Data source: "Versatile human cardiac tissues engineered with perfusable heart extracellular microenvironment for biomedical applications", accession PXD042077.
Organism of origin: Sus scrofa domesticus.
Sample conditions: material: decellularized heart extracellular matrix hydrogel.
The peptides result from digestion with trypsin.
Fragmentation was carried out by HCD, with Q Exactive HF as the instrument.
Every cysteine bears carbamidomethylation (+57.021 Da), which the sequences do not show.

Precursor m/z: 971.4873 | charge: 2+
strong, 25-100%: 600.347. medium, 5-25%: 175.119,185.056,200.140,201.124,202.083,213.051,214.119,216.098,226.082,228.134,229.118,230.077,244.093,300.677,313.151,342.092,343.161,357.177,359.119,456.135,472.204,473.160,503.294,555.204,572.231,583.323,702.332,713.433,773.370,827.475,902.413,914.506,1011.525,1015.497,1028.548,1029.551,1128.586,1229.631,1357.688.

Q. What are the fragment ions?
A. y1 +R = 175.12, y5 = 702.33, y6 +A = 773.37, y7 +E = 902.41, y8 +I = 1015.50, y9 +L = 1128.59, y10 +T = 1229.63, y11 +Q = 1357.69, b2 +DL = 229.12, b3 +N = 343.16, b4 +E = 472.20, a2 = 201.12, int. LNE = 357.18

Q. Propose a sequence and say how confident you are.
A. DLNELQTLIEAHFENR
ID confidence: 0.99

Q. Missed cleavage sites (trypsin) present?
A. No missed cleavages.

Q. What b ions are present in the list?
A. b2, b3 and b4.